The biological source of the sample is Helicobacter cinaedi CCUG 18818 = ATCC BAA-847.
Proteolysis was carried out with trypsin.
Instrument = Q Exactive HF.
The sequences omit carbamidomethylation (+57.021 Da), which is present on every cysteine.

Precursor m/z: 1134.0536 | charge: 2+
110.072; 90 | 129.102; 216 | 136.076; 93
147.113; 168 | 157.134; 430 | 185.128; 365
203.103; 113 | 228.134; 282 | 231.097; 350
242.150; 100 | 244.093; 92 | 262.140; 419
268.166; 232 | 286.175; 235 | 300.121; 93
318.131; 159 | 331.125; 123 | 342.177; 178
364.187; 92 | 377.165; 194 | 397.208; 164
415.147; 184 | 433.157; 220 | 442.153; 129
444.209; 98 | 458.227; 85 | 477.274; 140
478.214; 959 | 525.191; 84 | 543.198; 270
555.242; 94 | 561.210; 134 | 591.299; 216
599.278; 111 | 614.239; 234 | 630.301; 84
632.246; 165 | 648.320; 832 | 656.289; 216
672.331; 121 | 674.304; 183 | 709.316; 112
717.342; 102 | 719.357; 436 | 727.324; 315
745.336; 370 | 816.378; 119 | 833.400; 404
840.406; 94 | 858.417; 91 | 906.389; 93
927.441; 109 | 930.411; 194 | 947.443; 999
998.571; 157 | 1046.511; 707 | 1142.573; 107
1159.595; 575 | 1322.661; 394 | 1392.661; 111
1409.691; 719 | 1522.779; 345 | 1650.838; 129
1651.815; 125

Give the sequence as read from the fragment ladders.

The precursor appears at m/z 1134.0536 with charge 2+; its neutral mass is 2266.093 Da.

y ions, from the C-terminus, starting at water plus a proton (19.018):
y1 147.113: +128.095 = K
y2 262.140: +115.027 = D
y3 377.165: +115.025 = tentatively D
y4 478.214: +101.049 = T
y5 591.299: +113.085 = L/I
y6 648.320: +57.021 = G
y7 719.357: +71.037 = A
y8 833.400: +114.043 = N
y9 947.443: +114.043 = N
y10 1046.511: +99.068 = V
y11 1159.595: +113.084 = L/I
y12 1322.661: +163.066 = Y
y13 1409.691: +87.030 = S
y14 1522.779: +113.088 = L/I
y? 1650.838: +128.059 = possibly Q, or A + G
From the end of the y ladder to the whole peptide (MH+): 616.26 = an unread stretch

b ions read from the N-terminal end; the starting point is a proton (1.007):
b2 185.128: +184.121 = possibly A + L/I
b3 286.175: +101.047 = T
b? 674.304: +388.129 = an unread stretch
b? 745.336: +71.032 = A
b? 858.417: +113.081 = L/I

b 286.175 plus y 1650.838 differs from the neutral mass plus two protons by 331.09 = an unread stretch
b 674.304 plus y 1650.838 differs from the neutral mass plus two protons by 57.03 = G

Sequence with mass gaps: <gap 184.121>T<gap 331.09>GALSYLVNNAGLT<gap 115.025>DK. Each L may be isoleucine.

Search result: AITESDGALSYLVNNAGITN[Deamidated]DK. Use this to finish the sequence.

184.121: AI, 184.121 by calculation
331.09: ESD, 331.102 by calculation
115.025: N[Deamidated], 115.027 by calculation
The peptide's calculated mass is 2266.096 Da.

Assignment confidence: 99%
Fragment assignments: y1-H2O+ 129.102, immonium Y 136.076, y1+ 147.113, a2+ 157.134, b2+ 185.128, int. TE-CO 203.103, int. TE 231.097, int. GAL 242.150, int. DGA 244.093, y2+ 262.140, b3-H2O+ 268.166, b3+ 286.175, int. TES-H2O 300.121, int. TES 318.131, int. SDGA 331.125, int. LSY 364.187, y3+ 377.165, b4-H2O+ 397.208, int. TESD 433.157, int. LSYL 477.274, y4+ 478.214, y5+ 591.299, y6+ 648.320, b7-H2O+ 656.289, b7+ 674.304, a8+ 717.342, y7+ 719.357, b8-H2O+ 727.324, b8+ 745.336, y8-NH3+ 816.378, y8+ 833.400, b9-H2O+ 840.406, b9+ 858.417, b10-H2O+ 927.441, y9-NH3+ 930.411, y9+ 947.443, y10+ 1046.511, y11-NH3+ 1142.573, y11+ 1159.595, y12+ 1322.661, y13-NH3+ 1392.661, y13+ 1409.691, y14+ 1522.779, y16+ 1650.838